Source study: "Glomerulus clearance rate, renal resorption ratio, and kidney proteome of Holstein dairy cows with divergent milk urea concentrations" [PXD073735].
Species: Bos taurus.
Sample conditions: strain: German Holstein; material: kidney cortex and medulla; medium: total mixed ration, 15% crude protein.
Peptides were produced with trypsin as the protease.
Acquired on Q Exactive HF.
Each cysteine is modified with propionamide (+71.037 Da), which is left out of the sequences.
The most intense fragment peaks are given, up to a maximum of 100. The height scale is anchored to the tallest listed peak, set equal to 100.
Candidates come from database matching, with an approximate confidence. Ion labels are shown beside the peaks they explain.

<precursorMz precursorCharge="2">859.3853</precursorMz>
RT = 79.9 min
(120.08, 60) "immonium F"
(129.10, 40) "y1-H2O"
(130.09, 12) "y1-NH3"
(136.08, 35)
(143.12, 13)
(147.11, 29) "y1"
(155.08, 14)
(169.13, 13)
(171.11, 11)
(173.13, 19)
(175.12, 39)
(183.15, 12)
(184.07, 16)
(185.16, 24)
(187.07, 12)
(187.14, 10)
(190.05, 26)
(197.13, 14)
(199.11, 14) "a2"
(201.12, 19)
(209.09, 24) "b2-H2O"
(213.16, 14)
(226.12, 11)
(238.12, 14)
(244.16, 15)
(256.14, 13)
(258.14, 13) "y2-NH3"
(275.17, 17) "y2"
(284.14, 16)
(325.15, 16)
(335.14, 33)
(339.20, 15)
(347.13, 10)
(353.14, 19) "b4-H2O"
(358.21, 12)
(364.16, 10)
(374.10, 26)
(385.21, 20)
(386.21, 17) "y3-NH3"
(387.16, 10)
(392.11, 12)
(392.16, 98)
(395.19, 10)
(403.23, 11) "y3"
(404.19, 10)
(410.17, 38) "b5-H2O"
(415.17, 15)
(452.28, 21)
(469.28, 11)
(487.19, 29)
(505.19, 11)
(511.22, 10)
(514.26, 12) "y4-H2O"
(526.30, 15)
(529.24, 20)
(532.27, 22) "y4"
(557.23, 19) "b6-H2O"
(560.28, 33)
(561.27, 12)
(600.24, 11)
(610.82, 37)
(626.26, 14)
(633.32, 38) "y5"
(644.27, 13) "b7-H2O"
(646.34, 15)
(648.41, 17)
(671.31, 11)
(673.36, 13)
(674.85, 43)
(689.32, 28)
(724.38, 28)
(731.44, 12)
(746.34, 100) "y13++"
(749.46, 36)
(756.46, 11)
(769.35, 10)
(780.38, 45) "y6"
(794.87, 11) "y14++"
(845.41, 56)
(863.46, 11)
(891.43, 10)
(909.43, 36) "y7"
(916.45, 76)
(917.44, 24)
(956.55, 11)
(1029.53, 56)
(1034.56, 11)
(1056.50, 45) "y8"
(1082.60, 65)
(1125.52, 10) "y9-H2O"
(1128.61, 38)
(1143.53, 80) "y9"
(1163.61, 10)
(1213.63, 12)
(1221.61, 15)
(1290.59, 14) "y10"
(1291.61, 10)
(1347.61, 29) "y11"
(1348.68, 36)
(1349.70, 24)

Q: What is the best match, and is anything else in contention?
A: EPGSGFSFEFTEQQK
Match confidence: near certain
Probable second peptide in the scan: LPQLPVTPGMEGAGVVIAVGEGVNDR, 3+, precursor 859.12. Ions: y1 175.12, b3 339.20, y3 404.19, b4 452.28, y5 560.28, b6 648.41, y6 689.32, y8 845.41, y9 916.45, y10 1029.53, b10 1034.56, b11 1163.61, b14 1348.68